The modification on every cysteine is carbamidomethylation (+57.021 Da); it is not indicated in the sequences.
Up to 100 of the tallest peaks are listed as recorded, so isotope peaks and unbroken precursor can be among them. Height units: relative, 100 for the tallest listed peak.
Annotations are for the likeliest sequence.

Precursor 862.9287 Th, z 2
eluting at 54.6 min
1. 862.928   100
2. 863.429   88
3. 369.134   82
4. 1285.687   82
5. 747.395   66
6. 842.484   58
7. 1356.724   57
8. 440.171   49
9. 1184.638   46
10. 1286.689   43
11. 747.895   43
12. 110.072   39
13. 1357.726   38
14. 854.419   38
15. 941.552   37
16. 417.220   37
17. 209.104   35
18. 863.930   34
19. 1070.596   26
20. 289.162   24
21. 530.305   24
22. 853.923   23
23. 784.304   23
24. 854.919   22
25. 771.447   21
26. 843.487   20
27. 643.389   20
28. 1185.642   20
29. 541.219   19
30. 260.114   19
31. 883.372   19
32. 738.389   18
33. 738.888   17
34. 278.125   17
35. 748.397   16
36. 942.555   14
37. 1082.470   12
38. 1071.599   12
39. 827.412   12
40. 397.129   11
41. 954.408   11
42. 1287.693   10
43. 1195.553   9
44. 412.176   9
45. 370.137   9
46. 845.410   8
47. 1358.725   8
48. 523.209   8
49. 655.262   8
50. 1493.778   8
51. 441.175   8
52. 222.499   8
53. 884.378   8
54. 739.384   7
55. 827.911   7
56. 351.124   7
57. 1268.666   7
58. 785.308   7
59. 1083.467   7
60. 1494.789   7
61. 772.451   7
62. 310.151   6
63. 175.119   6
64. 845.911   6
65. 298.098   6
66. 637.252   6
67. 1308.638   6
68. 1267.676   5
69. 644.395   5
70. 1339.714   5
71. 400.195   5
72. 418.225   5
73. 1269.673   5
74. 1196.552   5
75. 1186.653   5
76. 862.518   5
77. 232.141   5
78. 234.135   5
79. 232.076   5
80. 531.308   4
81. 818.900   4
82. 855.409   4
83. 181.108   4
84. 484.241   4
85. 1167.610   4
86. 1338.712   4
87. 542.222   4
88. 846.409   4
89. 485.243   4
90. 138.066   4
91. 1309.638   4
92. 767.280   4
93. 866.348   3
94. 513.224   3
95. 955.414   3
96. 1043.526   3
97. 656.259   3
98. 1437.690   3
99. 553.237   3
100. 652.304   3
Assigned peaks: 175.119 -> y1; 232.141 -> y2; 289.162 -> y3; 417.220 -> y4; 530.305 -> y5; 643.389 -> y6; 771.447 -> y7; 842.484 -> y8; 941.552 -> y9; 1070.596 -> y10; 1184.638 -> y11; 1285.687 -> y12; 1356.724 -> y13; 1493.778 -> y14; 747.395 -> y14++; 827.412 -> y15++; 232.076 -> b2; 369.134 -> b3; 440.171 -> b4; 541.219 -> b5; 655.262 -> b6; 784.304 -> b7; 883.372 -> b8; 954.408 -> b9; 1082.470 -> b10; 1195.553 -> b11; 1308.638 -> b12; 400.195 -> y4-NH3; 1167.610 -> y11-NH3; 1267.676 -> y12-H2O; 1268.666 -> y12-NH3; 1338.712 -> y13-H2O; 738.389 -> y14-H2O++; 818.900 -> y15-NH3++; 351.124 -> b3-H2O; 523.209 -> b5-H2O; 637.252 -> b6-H2O; 767.280 -> b7-NH3; 866.348 -> b8-NH3; 412.176 -> a4; 513.224 -> a5; 853.923 -> precursor-H2O++; 854.419 -> precursor-NH3++; 862.928 -> precursor++; 181.108 -> int. HA-CO; 209.104 -> int. HA; 298.098 -> int. CH; 310.151 -> int. HAT; 110.072 -> immonium H; 370.137 -> b3 isotope; 418.225 -> y4 isotope; 441.175 -> b4 isotope; 531.308 -> y5 isotope; 542.222 -> b5 isotope; 644.395 -> y6 isotope; 738.888 -> y14-H2O++ isotope; 739.384 -> y14-H2O++ 2nd isotope; 747.895 -> y14++ isotope; 748.397 -> y14++ 2nd isotope; 772.451 -> y7 isotope; 785.308 -> b7 isotope; 827.911 -> y15++ isotope; 843.487 -> y8 isotope; 854.919 -> precursor-NH3++ isotope; 863.429 -> precursor++ isotope; 863.930 -> precursor++ 2nd isotope; 884.378 -> b8 isotope; 942.555 -> y9 isotope; 955.414 -> b9 isotope; 1071.599 -> y10 isotope; 1083.467 -> b10 isotope; 1185.642 -> y11 isotope; 1186.653 -> y11 2nd isotope; 1196.552 -> b11 isotope; 1269.673 -> y12-NH3 isotope; 1286.689 -> y12 isotope; 1287.693 -> y12 2nd isotope; 1309.638 -> b12 isotope; 1339.714 -> y13-H2O isotope; 1357.726 -> y13 isotope; 1358.725 -> y13 2nd isotope; 1494.789 -> y14 isotope
Shortlist:
#1 ACHATNEVAQLIQGGR 0.99
PTMs: only the fixed ones
Elemental formula: C70H117N25O24S
Precursor mass error: +0.3 ppm
Backbone bonds with an ion: 15 of 15

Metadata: The specimen is from Homo sapiens. Sample conditions: material: kidney tissue; method: LC-MS/MS, Q Exactive HF. Fragmentation technique: HCD.